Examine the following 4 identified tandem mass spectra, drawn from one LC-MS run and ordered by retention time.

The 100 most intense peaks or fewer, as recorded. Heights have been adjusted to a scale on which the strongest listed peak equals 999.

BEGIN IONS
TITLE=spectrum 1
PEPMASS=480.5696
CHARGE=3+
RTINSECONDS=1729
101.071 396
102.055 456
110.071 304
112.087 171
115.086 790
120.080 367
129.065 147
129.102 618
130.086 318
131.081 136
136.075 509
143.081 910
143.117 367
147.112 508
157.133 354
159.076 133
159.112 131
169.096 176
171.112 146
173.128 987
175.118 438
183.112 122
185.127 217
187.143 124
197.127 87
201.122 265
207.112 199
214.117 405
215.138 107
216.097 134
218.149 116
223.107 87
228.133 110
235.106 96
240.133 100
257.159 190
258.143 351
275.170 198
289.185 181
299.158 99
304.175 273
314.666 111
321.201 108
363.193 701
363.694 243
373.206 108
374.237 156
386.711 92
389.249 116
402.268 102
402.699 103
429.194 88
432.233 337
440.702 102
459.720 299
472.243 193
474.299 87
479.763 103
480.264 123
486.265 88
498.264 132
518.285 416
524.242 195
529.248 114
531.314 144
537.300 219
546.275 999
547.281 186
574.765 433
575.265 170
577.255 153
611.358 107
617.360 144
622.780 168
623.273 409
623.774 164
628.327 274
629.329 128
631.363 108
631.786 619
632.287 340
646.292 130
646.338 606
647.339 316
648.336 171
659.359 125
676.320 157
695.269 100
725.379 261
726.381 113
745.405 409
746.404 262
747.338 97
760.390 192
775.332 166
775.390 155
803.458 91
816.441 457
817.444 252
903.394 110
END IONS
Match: SLREC[Carbamidomethyl]EQYVQK
P(correct): 99%
Modified residues: carbamidomethylation on C5
Matched intensity: 24%
Neutral mass: 1438.687 Da
Annotation:
101.071  immonium Q
102.055  immonium E
112.087  immonium R-NH3
129.102  y1-H2O
130.086  y1-NH3
136.075  immonium Y
147.112  y1
173.128  a2
183.112  b2-H2O
201.122  b2
257.159  y2-H2O
258.143  y2-NH3
275.170  y2
374.237  y3
486.265  b4
537.300  y4
646.292  b5
747.338  a6
775.332  b6
903.394  b7
Probably co-isolated: AAAVDEIAAK, 2+, precursor 479.77. Ions: b2 143.081, b3 214.117, y2 218.149, y3 289.185, y4 402.268, y5 531.314, y6 646.338, y7 745.405, y8 816.441

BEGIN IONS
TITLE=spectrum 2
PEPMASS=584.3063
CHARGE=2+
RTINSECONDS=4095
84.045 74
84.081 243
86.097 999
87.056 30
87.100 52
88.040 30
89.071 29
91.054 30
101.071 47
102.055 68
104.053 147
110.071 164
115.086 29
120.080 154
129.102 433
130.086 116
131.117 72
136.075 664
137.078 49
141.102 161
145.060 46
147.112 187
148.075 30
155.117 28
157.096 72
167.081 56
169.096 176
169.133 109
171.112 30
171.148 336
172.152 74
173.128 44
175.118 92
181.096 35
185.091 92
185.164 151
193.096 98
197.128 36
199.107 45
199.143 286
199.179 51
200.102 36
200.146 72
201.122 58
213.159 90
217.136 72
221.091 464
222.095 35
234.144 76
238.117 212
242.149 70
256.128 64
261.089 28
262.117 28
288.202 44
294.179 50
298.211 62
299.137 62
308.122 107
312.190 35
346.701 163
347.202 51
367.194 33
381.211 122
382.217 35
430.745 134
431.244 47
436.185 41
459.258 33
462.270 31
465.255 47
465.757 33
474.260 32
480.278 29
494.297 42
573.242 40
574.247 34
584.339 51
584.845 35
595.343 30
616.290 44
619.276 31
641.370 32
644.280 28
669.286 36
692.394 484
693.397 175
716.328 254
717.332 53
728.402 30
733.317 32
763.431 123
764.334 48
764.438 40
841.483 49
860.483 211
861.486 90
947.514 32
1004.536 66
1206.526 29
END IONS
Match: YGSPAPTIFSK
P(correct): 99%
Modified residues: none
Matched intensity: 66%
Neutral mass: 1166.598 Da
Annotation:
84.081  immonium K-NH3
86.097  immonium L/I
87.100  immonium L/I isotope
120.080  immonium F
129.102  y1-H2O
130.086  y1-NH3
136.075  immonium Y
137.078  immonium Y isotope
141.102  internal PA-CO
145.060  internal GS
147.112  y1
157.096  internal SP-CO
167.081  internal SP-H2O
169.096  internal PA
171.112  internal PT-CO
181.096  internal PT-H2O
185.091  internal SP
193.096  a2
199.107  internal PT
221.091  b2
222.095  b2 isotope
234.144  y2
238.117  internal SPA-H2O
256.128  internal SPA
294.179  internal PTI-H2O
308.122  b3
312.190  internal PTI
346.701  y6++
347.202  y6++ isotope
367.194  internal PAPT
381.211  y3
382.217  y3 isotope
430.745  y8++
431.244  y8++ isotope
459.258  internal PTIF
465.255  y9-H2O++
465.757  y9-H2O++ isotope
474.260  y9++
480.278  internal PAPTI
494.297  y4
595.343  y5
692.394  y6
693.397  y6 isotope
763.431  y7
764.438  y7 isotope
860.483  y8
861.486  y8 isotope
947.514  y9
1004.536  y10

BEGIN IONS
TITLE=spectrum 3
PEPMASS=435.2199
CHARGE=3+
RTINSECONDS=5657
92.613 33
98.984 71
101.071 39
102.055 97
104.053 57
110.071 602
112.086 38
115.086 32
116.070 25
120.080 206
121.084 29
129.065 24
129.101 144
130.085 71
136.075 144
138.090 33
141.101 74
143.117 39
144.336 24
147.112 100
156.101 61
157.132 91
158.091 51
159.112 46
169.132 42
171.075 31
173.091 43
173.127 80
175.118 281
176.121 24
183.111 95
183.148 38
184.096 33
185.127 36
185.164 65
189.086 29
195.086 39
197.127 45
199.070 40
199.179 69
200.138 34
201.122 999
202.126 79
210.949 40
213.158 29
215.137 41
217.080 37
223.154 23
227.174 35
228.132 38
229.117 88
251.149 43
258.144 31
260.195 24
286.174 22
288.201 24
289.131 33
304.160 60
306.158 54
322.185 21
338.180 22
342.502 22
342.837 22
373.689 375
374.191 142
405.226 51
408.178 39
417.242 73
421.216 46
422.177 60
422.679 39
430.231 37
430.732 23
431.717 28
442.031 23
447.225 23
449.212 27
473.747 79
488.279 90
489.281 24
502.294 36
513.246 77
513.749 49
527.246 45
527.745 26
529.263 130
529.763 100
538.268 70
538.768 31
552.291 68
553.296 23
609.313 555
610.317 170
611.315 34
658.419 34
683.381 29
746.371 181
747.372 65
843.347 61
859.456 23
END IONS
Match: DLESLHGFVMR
P(correct): 99%
Modified residues: none
Matched intensity: 63%
Neutral mass: 1302.638 Da
Annotation:
102.055  immonium E
104.053  immonium M
110.071  immonium H
112.086  immonium R-NH3
120.080  immonium F
121.084  immonium F isotope
158.091  y1-NH3
175.118  y1
176.121  y1 isotope
189.086  internal ES-CO
195.086  internal HG
199.070  internal ES-H2O
201.122  a2
202.126  a2 isotope
217.080  internal ES
223.154  internal LH-CO
229.117  b2
251.149  internal LH
289.131  y2-NH3
306.158  y2
338.180  internal SLH
373.689  y6++
374.191  y6++ isotope
405.226  y3
430.231  y7++
430.732  y7++ isotope
473.747  y8++
529.263  y9-H2O++
529.763  y9-H2O++ isotope
538.268  y9++
538.768  y9++ isotope
552.291  y4
553.296  y4 isotope
609.313  y5
610.317  y5 isotope
611.315  y5 2nd isotope
746.371  y6
747.372  y6 isotope
859.456  y7

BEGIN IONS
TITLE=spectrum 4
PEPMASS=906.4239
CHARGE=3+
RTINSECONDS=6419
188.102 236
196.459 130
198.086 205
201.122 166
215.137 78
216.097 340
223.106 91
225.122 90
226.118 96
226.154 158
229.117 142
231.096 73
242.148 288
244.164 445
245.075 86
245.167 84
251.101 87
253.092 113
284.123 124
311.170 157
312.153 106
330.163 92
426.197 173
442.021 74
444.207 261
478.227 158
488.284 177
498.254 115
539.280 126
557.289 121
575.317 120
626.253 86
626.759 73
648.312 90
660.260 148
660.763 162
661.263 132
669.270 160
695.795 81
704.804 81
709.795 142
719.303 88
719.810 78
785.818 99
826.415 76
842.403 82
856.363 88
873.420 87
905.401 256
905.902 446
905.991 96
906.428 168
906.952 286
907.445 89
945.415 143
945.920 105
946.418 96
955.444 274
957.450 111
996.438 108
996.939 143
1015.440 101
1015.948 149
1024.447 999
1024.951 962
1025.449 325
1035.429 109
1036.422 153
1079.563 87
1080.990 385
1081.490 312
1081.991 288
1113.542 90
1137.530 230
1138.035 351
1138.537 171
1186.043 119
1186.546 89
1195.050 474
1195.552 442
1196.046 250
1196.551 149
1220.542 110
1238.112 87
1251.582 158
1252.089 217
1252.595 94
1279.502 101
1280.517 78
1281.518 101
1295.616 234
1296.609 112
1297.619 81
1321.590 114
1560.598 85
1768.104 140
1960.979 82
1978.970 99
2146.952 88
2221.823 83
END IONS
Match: NTIDLIGTGNPRPSSEDDMESPFPK
P(correct): 90%
Modified residues: none
Matched intensity: 59%
Neutral mass: 2716.250 Da
Annotation:
188.102  a2
198.086  b2-H2O
201.122  internal ID-CO
215.137  internal TI
216.097  b2
226.154  y2-H2O
229.117  internal ID
244.164  y2
245.075  internal ED
245.167  y2 isotope
311.170  b3-H2O
312.153  b3-NH3
330.163  internal TID
426.197  b4-H2O
444.207  b4
488.284  y4
539.280  b5-H2O
557.289  b5
575.317  y5
906.428  p+++
945.415  y17++
945.920  y17++ isotope
946.418  y17++ 2nd isotope
1015.440  y19-H2O++
1015.948  y19-NH3++
1024.447  y19++
1024.951  y19++ isotope
1025.449  y19++ 2nd isotope
1080.990  y20++
1081.490  y20++ isotope
1081.991  y20++ 2nd isotope
1137.530  y21++
1138.035  y21++ isotope
1138.537  y21++ 2nd isotope
1186.043  y22-H2O++
1186.546  y22-H2O++ isotope
1195.050  y22++
1195.552  y22++ isotope
1196.046  y22++ 2nd isotope
1196.551  y22++ 3rd isotope
1251.582  y23++
1252.089  y23++ isotope
1252.595  y23++ 2nd isotope
1281.518  y11

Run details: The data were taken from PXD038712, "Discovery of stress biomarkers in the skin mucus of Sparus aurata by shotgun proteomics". Species: Sparus aurata. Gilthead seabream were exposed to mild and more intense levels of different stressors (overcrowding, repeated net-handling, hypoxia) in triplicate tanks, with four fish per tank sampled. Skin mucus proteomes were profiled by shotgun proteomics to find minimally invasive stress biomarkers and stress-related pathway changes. The sample: material: skin mucus; treatment: hypoxia. Enzymatic digestion was performed using trypsin. Measurements were performed with Q Exactive as the instrument.